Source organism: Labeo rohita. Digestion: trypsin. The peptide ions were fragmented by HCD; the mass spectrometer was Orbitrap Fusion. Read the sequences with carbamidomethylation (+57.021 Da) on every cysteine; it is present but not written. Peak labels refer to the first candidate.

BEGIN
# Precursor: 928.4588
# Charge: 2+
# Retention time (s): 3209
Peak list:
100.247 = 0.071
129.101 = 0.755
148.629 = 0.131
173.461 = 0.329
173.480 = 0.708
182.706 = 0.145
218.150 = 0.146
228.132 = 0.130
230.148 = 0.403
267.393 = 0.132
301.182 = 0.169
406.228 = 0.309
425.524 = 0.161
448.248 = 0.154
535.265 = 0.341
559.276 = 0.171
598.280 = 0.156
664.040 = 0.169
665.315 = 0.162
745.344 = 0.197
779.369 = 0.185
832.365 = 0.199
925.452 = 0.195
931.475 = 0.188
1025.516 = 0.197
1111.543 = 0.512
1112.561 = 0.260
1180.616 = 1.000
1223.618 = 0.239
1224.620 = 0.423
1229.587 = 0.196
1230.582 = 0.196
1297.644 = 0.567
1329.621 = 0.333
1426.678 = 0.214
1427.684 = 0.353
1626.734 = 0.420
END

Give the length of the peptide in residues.
The peptide is 16 residues long.

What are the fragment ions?
y1-H2O = 129.101; y2 = 218.150; b2 = 230.148; b3 = 301.182; y4 = 406.228; y5 = 535.265; b5 = 559.276; b6 = 745.344; b7 = 832.365; y8 = 925.452; y10 = 1111.543; y11 = 1297.644; y12 = 1426.678; y12 13C = 1427.684; y14 = 1626.734

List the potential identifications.
TKAEEWSVQYVETSAK (firm)

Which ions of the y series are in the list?
y2, y4, y5, y8, y10, y11, y12 and y14.